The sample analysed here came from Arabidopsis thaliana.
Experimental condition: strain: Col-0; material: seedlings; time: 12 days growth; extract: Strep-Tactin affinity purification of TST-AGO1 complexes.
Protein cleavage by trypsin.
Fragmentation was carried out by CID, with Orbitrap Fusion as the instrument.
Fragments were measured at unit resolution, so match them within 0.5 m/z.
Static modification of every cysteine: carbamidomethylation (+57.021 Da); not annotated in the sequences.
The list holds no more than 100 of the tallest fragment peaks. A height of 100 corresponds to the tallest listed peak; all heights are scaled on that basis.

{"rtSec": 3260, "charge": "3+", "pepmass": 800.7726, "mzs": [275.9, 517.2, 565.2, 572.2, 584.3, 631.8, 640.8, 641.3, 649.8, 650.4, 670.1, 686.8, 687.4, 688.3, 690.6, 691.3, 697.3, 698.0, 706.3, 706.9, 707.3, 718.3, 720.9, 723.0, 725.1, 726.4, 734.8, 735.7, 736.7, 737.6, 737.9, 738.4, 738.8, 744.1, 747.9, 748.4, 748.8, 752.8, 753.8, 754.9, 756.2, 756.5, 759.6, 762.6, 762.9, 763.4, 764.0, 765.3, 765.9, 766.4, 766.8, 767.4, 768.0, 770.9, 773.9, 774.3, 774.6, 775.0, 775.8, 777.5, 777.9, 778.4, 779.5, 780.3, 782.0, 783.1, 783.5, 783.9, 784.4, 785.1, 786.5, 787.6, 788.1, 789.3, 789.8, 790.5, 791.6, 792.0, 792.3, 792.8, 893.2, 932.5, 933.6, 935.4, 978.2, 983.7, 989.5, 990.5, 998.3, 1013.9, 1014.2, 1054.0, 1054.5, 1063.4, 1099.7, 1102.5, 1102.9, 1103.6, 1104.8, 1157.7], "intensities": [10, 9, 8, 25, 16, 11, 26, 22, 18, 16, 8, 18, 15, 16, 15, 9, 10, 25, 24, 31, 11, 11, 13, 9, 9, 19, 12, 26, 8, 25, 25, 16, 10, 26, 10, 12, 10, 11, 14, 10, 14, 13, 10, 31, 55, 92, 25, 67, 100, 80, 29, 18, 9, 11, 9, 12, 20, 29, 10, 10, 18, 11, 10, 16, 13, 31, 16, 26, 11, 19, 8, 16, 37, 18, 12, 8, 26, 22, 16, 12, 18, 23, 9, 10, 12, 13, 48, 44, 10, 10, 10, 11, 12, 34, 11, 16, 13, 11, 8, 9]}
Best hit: QLAELSGKGVTTIIGGGDSVAAVEK (0.99)
Mods: none | Explained intensity: 20% | Bonds covered: 11 of 24 | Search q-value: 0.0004 | Observed mass: 2399.296 Da | Order not shown by the fragments: Q1-K8, G9-V10, T11-I13, D18-S19, A22-V23, E24-K25
Identified fragments: 763.4 = b16^2, 989.5 = y11, 1063.4 = b23^2, 706.9 = b14^2, 783.1 = b17-18^2, 932.5 = y10, 792.0 = b17^2, 649.8 = b13^2 or y14-18^2, 893.2 = b19^2, 787.6 = y17^2, 1102.5 = y12, 983.7 = b10, 978.2 = b21^2, 933.6 = y10 M+1, 517.2 = y5